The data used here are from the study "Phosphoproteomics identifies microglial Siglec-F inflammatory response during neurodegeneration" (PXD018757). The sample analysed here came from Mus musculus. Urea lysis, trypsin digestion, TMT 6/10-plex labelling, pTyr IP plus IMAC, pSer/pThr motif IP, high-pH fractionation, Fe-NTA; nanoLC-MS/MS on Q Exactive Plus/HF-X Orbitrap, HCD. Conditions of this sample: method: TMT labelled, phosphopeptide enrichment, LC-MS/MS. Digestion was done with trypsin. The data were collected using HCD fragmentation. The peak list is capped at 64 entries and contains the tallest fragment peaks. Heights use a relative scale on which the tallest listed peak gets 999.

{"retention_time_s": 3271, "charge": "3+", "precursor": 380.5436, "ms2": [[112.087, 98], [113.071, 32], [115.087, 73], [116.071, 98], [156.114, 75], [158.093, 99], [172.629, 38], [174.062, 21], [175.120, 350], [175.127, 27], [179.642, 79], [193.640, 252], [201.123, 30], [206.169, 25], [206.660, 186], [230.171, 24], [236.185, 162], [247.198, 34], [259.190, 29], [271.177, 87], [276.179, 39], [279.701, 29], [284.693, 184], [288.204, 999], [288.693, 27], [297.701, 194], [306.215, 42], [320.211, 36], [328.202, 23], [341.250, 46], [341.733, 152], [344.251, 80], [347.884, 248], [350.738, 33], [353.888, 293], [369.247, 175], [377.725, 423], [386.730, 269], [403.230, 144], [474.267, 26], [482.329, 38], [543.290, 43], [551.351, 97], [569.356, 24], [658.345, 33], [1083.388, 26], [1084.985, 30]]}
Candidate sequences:
#1 [TMT6plex]-RLS[Phospho]ADLR | confident, 99%
Calculated monoisotopic mass: 1138.6063 Da | Intensity explained: 55% | Cleavages seen: 5 of 6 | Protein's organism: Mus musculus
Matched peaks:
| m/z | ion |
|---|---|
| 175.120 | y(1) |
| 288.204 | y(2) |
| 403.230 | y(3) |
| 474.267 | y(4) |
| 193.640 | b(1)++ |
| 158.093 | y(1)-NH3 |
| 271.177 | y(2)-NH3 |
| 543.290 | y(5)-H3PO4 |
| 482.329 | b(2)-NH3 |
| 284.693 | b(3)-H3PO4++ |
| 320.211 | b(4)-H3PO4++ |
| 377.725 | b(5)-H3PO4++ |
| 347.884 | precursor-H3PO4+++ |
| 112.087 | immonium R-NH3 |
| 230.171 | whole tag |